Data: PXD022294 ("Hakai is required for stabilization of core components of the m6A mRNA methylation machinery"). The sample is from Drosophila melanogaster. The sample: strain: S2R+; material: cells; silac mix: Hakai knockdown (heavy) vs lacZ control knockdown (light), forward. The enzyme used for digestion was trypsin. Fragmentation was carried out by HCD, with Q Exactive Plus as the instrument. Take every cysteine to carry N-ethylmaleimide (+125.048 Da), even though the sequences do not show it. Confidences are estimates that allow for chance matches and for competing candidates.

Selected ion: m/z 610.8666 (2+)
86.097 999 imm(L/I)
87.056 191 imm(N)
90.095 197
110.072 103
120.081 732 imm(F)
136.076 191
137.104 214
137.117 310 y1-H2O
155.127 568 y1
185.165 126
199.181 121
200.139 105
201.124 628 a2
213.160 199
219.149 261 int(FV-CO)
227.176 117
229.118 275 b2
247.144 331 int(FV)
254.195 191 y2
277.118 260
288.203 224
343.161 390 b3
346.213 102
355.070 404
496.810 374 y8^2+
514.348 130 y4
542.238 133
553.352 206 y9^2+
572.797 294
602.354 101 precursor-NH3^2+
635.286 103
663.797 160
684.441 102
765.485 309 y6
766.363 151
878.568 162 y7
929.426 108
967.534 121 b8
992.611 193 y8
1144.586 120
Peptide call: DLNIK(+8)DLFVK(+8)
Reliability: 99%
Alternatives: nothing close
Calculated monoisotopic mass: 1219.7147 Da
Error: +3.2 ppm
Intensity explained: 65%
Cleavages seen: 7 of 9
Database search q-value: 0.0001
From protein: Glucose-6-phosphate isomerase (Pgi, P52029)
Location: 27-36
Taxon: Drosophila melanogaster